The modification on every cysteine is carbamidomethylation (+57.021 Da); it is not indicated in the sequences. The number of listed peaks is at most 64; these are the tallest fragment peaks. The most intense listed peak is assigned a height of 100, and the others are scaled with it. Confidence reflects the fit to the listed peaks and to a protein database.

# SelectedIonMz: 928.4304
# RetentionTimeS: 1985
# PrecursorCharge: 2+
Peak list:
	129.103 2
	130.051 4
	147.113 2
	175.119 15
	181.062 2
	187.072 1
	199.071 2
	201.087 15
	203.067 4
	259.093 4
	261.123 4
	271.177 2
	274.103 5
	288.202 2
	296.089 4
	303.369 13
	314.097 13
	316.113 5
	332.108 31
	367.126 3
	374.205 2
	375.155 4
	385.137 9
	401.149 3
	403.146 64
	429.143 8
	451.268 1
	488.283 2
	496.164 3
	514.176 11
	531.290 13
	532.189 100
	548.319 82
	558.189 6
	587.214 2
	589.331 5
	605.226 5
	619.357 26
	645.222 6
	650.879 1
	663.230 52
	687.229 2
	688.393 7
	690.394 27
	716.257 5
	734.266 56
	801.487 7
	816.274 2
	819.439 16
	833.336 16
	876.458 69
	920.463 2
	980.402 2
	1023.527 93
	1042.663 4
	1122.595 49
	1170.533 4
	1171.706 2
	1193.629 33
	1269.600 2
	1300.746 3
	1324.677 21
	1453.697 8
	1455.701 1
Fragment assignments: {"175.12": "y1", "288.20": "y2", "451.27": "y3", "548.32": "y4", "619.36": "y5", "690.39": "y6", "819.44": "y7", "876.46": "y8", "1023.53": "y9", "203.07": "b2", "833.34": "b8", "980.40": "b9", "271.18": "y2-NH3", "531.29": "y4-NH3", "274.10": "int(SDA)", "316.11": "int(DAE)", "374.21": "int(PYL)", "403.15": "int(SDAE)"}
Suggested sequence: S[Formyl]SDAEMAIFGEAAPYLR, 30% or SS[Formyl]DAEMAIFGEAAPYLR, 30% or [Formyl]-SSDAEMAIFGEAAPYLR, 30% or something else, 10%
The doubt is over which residue is modified.
From protein: Myosin-13 (MYH13, Q9UKX3)
Location: 2-18
Observed mass: 1854.846 Da

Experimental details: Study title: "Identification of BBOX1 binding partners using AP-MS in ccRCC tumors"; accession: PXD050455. Sample organism: Homo sapiens. Recorded for this sample: material: cell-derived xenograft tumor; extract: HA-agarose immunoprecipitate, tryptic digest. Proteolysis: trypsin. The mass spectrometer used was Q Exactive HF, with HCD as the fragmentation method.